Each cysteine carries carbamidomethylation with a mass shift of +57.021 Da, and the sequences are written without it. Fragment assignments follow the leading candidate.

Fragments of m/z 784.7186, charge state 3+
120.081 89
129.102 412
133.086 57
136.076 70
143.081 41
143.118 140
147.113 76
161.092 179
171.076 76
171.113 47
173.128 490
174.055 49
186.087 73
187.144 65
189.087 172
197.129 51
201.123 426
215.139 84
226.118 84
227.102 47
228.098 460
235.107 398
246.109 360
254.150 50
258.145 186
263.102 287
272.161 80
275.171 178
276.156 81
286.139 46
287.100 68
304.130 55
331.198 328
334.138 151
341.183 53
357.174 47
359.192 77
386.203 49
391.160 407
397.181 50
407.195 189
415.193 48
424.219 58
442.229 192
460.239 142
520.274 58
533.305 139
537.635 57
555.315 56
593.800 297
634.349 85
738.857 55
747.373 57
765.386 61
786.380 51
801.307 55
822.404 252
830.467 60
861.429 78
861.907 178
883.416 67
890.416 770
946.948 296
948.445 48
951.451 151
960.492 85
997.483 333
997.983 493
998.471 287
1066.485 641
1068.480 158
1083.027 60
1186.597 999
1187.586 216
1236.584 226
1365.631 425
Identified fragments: {"y1 +K": 147.113, "y2 +E": 276.156, "y3 +M": 407.195, "y4 +L": 520.274, "y7 +YAE": 883.416, "y12": 1365.631, "y13 2+ +K": 747.373, "y16 2+ +GGD": 861.907, "y17 2+ +G": 890.416, "y18 2+ +L": 946.948, "y19 2+ +T": 997.483, "b2 +TS": 189.087, "b3 +G": 246.109, "b4 +L": 359.192, "b5 +T": 460.239, "y1-H2O": 129.102, "y2-H2O": 258.145, "y13-NH3 2+": 738.857, "b2-H2O": 171.076, "b3-H2O": 228.098, "b4-H2O": 341.183, "b5-H2O": 442.229, "b6-H2O": 555.315, "a2": 161.092, "a4": 331.198, "int GLT-H2O": 254.150, "int GLT": 272.161, "int GGGD": 287.100, "immonium Y": 136.076, "y19 2+ 13C": 997.983}
Proposed sequence: TSGLTLGGGDKPQAADYAELMEK
Match confidence: 0.99
Next best: n/a
Modified residues: none
Formula: C100H162N26O37S
Monoisotopic mass: 2351.1315 Da
Error: +1.1 ppm
Explained intensity: 45%
Neutral mass: 2351.134 Da
Order not shown by the fragments: T1-S2, G8-D10, P12-D16, Y17-E19

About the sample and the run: Protein digestion was performed with trypsin. Setup: Q Exactive HF, HCD.